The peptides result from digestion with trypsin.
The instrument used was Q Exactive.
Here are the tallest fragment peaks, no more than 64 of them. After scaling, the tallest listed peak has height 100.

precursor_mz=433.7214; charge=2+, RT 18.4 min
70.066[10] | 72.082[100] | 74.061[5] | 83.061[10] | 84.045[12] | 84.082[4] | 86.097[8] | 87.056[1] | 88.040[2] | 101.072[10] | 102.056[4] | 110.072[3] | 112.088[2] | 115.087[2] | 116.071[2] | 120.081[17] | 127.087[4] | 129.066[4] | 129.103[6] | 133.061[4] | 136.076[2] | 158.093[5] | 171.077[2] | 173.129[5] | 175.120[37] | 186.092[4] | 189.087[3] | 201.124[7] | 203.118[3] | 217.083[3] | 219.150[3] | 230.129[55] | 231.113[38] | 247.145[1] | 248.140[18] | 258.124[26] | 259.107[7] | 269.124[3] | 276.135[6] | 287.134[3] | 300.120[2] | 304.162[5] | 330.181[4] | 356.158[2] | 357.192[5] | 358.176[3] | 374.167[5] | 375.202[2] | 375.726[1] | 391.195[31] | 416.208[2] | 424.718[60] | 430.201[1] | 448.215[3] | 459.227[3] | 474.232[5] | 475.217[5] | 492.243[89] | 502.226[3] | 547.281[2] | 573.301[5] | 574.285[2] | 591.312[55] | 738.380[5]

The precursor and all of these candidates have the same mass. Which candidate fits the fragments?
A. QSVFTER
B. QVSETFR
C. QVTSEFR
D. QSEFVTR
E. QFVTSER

E: QFVTSER.

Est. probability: 99%
Annotated peaks: {"imm(V)": 72.08, "imm(T)": 74.06, "imm(E-H2O)": 84.05, "a1": 101.07, "imm(E)": 102.06, "imm(R-NH3)": 112.09, "imm(F)": 120.08, "y1-NH3": 158.09, "internal-TS-H2O": 171.08, "internal-VT-CO": 173.13, "y1": 175.12, "internal-TS": 189.09, "internal-VT": 201.12, "internal-SE": 217.08, "internal-FV-CO": 219.15, "internal-FV": 247.15, "a2": 248.14, "b2-H2O": 258.12, "b2-NH3": 259.11, "b2": 276.14, "y2-NH3": 287.13, "y2": 304.16, "b3-H2O": 357.19, "b3-NH3": 358.18, "y3-NH3": 374.17, "b3": 375.20, "y3": 391.20, "prec-H2O²⁺": 424.72, "b4-NH3": 459.23, "y4-H2O": 474.23, "y4-NH3": 475.22, "y4": 492.24, "y5-H2O": 573.30, "y5-NH3": 574.29, "y5": 591.31, "y6": 738.38}